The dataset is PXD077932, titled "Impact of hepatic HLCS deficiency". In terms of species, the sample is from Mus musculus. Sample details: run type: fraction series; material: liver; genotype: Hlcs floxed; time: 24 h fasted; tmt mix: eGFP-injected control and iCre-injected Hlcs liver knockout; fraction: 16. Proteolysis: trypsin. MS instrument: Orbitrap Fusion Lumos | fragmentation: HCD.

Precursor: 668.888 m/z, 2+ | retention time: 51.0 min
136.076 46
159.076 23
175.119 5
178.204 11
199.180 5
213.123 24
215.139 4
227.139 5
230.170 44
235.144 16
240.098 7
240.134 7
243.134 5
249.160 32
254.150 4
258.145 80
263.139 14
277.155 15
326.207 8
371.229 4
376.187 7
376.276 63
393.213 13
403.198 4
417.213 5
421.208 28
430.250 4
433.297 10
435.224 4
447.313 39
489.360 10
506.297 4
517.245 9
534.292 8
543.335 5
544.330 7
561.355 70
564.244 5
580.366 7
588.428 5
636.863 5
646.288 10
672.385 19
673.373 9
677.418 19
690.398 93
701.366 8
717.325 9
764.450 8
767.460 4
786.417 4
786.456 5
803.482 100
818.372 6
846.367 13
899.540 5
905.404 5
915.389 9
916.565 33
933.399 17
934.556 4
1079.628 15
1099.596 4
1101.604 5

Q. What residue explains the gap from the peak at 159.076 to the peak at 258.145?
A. Here the gap is 99.069, a match for valine (V) with its residue mass of 99.068.

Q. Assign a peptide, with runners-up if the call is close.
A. SAVYIIENAK[TMT6plex], probability 99%

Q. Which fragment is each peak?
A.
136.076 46 imm Y
159.076 23 b2
175.119 5 ?
178.204 11 ?
199.180 5 ?
213.123 24 ?
215.139 4 internal IE-CO
227.139 5 ?
230.170 44 whole tag
235.144 16 internal VY-CO
240.098 7 ?
240.134 7 b3-H2O
243.134 5 internal IE
249.160 32 internal YI-CO
254.150 4 ?
258.145 80 b3
263.139 14 internal VY
277.155 15 internal YI
326.207 8 ?
371.229 4 ?
376.187 7 ?
376.276 63 y1
393.213 13 a4
403.198 4 b4-H2O
417.213 5 ?
421.208 28 b4
430.250 4 ?
433.297 10 ?
435.224 4 ?
447.313 39 y2
489.360 10 ?
506.297 4 a5
517.245 9 ?
534.292 8 b5
543.335 5 ?
544.330 7 y3-NH3
561.355 70 y3
564.244 5 ?
580.366 7 ?
588.428 5 ?
636.863 5 ?
646.288 10 ?
672.385 19 y4-H2O
673.373 9 y4-NH3
677.418 19 ?
690.398 93 y4
701.366 8 ?
717.325 9 ?
764.450 8 ?
767.460 4 ?
786.417 4 ?
786.456 5 y5-NH3
803.482 100 y5
818.372 6 ?
846.367 13 ?
899.540 5 y6-NH3
905.404 5 ?
915.389 9 ?
916.565 33 y6
933.399 17 ?
934.556 4 ?
1079.628 15 y7
1099.596 4 ?
1101.604 5 ?

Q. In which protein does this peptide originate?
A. Phospholipid-transporting ATPase 11C (Atp11c, Q9QZW0), residues 123 to 132.

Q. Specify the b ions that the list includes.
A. b2, b3, b4 and b5.

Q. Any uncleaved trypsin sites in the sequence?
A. Count: 0.

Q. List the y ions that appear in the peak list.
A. y1, y2, y3, y4, y5, y6 and y7.